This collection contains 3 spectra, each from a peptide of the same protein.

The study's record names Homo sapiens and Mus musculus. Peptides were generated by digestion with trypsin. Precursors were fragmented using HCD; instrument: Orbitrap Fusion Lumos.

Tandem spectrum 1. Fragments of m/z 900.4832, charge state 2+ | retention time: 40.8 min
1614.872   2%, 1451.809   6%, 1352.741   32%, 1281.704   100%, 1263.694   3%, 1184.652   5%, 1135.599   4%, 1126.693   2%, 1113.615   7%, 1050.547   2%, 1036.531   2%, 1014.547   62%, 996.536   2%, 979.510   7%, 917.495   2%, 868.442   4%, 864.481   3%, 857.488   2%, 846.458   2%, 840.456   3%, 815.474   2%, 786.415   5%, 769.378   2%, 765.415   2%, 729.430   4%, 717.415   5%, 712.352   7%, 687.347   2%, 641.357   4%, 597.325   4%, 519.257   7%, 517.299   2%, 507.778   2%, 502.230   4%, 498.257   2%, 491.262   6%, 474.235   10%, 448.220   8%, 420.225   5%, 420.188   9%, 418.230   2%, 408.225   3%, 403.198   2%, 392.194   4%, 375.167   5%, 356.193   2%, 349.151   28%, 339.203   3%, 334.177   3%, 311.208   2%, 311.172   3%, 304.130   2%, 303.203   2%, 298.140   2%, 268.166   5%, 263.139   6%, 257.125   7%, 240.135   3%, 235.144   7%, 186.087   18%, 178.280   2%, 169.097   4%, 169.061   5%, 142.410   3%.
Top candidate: GQYVAPAVPAESLVDGVK
Estimated confidence: very strong, 99%
Also possible: nothing close
Peak annotations:
1614.872   2% y16, 1451.809   6% y15, 1352.741   32% y14, 1281.704   100% y13, 1263.694   3% y13-H2O, 1184.652   5% y12, 1135.599   4% ?, 1126.693   2% ?, 1113.615   7% y11, 1050.547   2% ?, 1036.531   2% ?, 1014.547   62% y10, 996.536   2% y10-H2O, 979.510   7% ?, 917.495   2% y9, 868.442   4% ?, 864.481   3% ?, 857.488   2% ?, 846.458   2% y8, 840.456   3% ?, 815.474   2% ?, 786.415   5% b8, 769.378   2% ?, 765.415   2% ?, 729.430   4% ?, 717.415   5% y7, 712.352   7% ?, 687.347   2% b7, 641.357   4% y13^2, 597.325   4% int(PAESLV), 519.257   7% b5, 517.299   2% y5, 507.778   2% y10^2, 502.230   4% b5-NH3, 498.257   2% int(PAESL), 491.262   6% a5, 474.235   10% ?, 448.220   8% b4, 420.225   5% a4, 420.188   9% ?, 418.230   2% y4, 408.225   3% ?, 403.198   2% ?, 392.194   4% ?, 375.167   5% ?, 356.193   2% ?, 349.151   28% b3, 339.203   3% int(VAPA), 334.177   3% int(YVA), 311.208   2% ?, 311.172   3% ?, 304.130   2% ?, 303.203   2% y3, 298.140   2% int(PAE), 268.166   5% int(VAP), 263.139   6% int(YV), 257.125   7% ?, 240.135   3% int(APA), 235.144   7% int(YV-CO), 186.087   18% b2, 178.280   2% ?, 169.097   4% int(AP), 169.061   5% b2-NH3, 142.410   3% ?.

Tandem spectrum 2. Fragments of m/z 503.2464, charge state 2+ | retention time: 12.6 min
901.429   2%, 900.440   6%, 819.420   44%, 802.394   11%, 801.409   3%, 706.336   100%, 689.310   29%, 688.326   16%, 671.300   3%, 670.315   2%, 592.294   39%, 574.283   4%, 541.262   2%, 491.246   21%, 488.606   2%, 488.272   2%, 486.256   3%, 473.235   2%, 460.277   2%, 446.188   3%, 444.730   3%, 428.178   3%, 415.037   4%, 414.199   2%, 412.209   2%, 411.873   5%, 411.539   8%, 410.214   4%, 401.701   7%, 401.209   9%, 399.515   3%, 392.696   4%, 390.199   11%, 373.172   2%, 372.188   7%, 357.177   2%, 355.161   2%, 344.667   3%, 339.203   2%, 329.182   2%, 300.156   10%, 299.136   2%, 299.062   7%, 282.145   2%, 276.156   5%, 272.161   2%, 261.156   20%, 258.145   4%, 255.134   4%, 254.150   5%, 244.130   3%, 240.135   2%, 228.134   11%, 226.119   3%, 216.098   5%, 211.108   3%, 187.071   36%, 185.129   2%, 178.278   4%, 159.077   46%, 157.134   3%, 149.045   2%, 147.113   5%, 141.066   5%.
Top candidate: DALNTTENK
Estimated confidence: very strong, 99%
Also possible: nothing close
Peak annotations:
901.429   2% ?, 900.440   6% ?, 819.420   44% y7, 802.394   11% y7-NH3, 801.409   3% y7-H2O, 706.336   100% y6, 689.310   29% y6-NH3, 688.326   16% y6-H2O, 671.300   3% ?, 670.315   2% ?, 592.294   39% y5, 574.283   4% y5-H2O, 541.262   2% ?, 491.246   21% y4, 488.606   2% ?, 488.272   2% ?, 486.256   3% ?, 473.235   2% y4-H2O, 460.277   2% ?, 446.188   3% int(NTTE), 444.730   3% ?, 428.178   3% ?, 415.037   4% ?, 414.199   2% b4, 412.209   2% ?, 411.873   5% ?, 411.539   8% ?, 410.214   4% y7^2, 401.701   7% y7-NH3^2, 401.209   9% y7-H2O^2, 399.515   3% ?, 392.696   4% ?, 390.199   11% y3, 373.172   2% y3-NH3, 372.188   7% y3-H2O, 357.177   2% ?, 355.161   2% ?, 344.667   3% y6-H2O^2, 339.203   2% ?, 329.182   2% int(LNT), 300.156   10% b3, 299.136   2% ?, 299.062   7% ?, 282.145   2% b3-H2O, 276.156   5% ?, 272.161   2% a3, 261.156   20% y2, 258.145   4% ?, 255.134   4% ?, 254.150   5% ?, 244.130   3% y2-NH3, 240.135   2% ?, 228.134   11% int(LN), 226.119   3% ?, 216.098   5% int(NT), 211.108   3% ?, 187.071   36% b2, 185.129   2% int(AL), 178.278   4% ?, 159.077   46% a2, 157.134   3% int(AL-CO), 149.045   2% ?, 147.113   5% y1, 141.066   5% ?.

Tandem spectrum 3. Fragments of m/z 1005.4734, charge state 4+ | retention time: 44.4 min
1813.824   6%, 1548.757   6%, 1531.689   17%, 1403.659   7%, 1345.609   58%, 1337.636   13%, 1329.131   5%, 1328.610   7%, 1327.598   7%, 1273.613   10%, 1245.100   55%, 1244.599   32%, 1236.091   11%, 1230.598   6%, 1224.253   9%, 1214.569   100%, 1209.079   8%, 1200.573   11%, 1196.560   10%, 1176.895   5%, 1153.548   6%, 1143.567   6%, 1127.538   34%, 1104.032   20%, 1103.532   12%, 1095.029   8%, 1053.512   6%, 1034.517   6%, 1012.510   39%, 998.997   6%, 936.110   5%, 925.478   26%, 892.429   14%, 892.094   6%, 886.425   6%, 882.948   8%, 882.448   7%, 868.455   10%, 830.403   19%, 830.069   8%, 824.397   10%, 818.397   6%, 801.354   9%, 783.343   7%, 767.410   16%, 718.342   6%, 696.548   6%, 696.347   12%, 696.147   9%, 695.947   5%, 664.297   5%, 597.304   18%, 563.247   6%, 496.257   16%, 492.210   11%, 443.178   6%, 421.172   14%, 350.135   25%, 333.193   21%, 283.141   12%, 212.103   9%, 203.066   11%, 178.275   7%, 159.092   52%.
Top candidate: SDFAAATHPRAFYLSKPDETPNAWMSDSGTGLTYWK
Estimated confidence: very strong, 99%
Also possible: nothing close
Peak annotations:
1813.824   6% y16, 1548.757   6% b14, 1531.689   17% y13, 1403.659   7% ?, 1345.609   58% y12, 1337.636   13% b24^2, 1329.131   5% b24-NH3^2, 1328.610   7% y12-H2O M+1, 1327.598   7% y12-H2O, 1273.613   10% ?, 1245.100   55% b23^2 M+1, 1244.599   32% b23^2, 1236.091   11% b23-NH3^2, 1230.598   6% ?, 1224.253   9% ?, 1214.569   100% y11, 1209.079   8% b22^2, 1200.573   11% b22-NH3^2, 1196.560   10% y11-H2O, 1176.895   5% ?, 1153.548   6% ?, 1143.567   6% ?, 1127.538   34% y10, 1104.032   20% b20^2 M+1, 1103.532   12% b20^2, 1095.029   8% b20-NH3^2, 1053.512   6% ?, 1034.517   6% ?, 1012.510   39% y9, 998.997   6% ?, 936.110   5% ?, 925.478   26% y8, 892.429   14% b24^3 M+1, 892.094   6% b24^3, 886.425   6% ?, 882.948   8% b16^2 M+1, 882.448   7% b16^2, 868.455   10% y7, 830.403   19% b23^3 M+1, 830.069   8% b23^3, 824.397   10% ?, 818.397   6% b15^2, 801.354   9% b8, 783.343   7% b8-H2O, 767.410   16% y6, 718.342   6% b13^2, 696.548   6% ?, 696.347   12% ?, 696.147   9% ?, 695.947   5% ?, 664.297   5% b7, 597.304   18% y4, 563.247   6% b6, 496.257   16% y3, 492.210   11% b5, 443.178   6% int(PDET), 421.172   14% b4, 350.135   25% b3, 333.193   21% y2, 283.141   12% int(PNA), 212.103   9% int(PN), 203.066   11% b2, 178.275   7% ?, 159.092   52% W immonium.

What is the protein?
M-phase phosphoprotein 9 (MPHOSPH9, Q99550, Homo sapiens).

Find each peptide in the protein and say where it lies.
GQYVAPAVPAESLVDGVK (227-244), SDFAAATHPRAFYLSKPDETPNAWMSDSGTGLTYWK (333-368), DALNTTENK (764-772).

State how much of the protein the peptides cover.
Of 1183 residues, they cover 63 (5%).